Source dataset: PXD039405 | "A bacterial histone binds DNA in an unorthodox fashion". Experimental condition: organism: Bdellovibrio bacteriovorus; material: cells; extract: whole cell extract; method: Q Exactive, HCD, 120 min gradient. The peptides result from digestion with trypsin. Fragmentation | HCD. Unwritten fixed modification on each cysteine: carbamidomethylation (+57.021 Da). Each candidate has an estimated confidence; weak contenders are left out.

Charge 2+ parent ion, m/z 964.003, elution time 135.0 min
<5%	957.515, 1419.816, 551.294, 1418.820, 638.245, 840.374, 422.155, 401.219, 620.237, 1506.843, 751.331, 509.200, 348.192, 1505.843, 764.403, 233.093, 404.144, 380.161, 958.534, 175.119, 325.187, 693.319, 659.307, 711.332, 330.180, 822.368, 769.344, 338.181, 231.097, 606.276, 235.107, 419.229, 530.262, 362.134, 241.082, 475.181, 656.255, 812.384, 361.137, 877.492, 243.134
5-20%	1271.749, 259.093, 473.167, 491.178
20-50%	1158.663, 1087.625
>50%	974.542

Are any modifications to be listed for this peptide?
No, nothing to report.

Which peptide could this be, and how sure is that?
EEYSFLAIPINVGGVYR (99%)

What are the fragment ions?
  175.119 y1
  231.097 a2
  235.107 internal-SF
  241.082 b2-18
  259.093 b2
  325.187 internal-PIN
  330.180 internal-SFL-18
  338.181 y2
  348.192 internal-SFL
  404.144 b3-18
  419.229 internal-SFLA
  422.155 b3
  491.178 b4-18
  551.294 y5
  638.245 b5-18
  656.255 b5
  751.331 b6-18
  764.403 y7
  769.344 b6
  812.384 a7
  822.368 b7-18
  840.374 b7
  877.492 y8
  957.515 y9-17
  974.542 y9
  1087.625 y10
  1158.663 y11
  1271.749 y12
  1418.820 y13
  1419.816 y13 isotope
  1505.843 y14
  1506.843 y14 isotope

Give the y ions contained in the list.
y1, y2, y5, y7, y8, y9, y10, y11, y12, y13 and y14.

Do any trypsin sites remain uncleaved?
It has none.

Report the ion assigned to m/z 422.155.
mz=422.155; ion=b3; description=the first 3 residues (EEY), charge 1+

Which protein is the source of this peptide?
Outer membrane protein beta-barrel domain-containing protein (Bd0486, Q6MQI0, Bdellovibrio bacteriovorus), residues 239 to 255.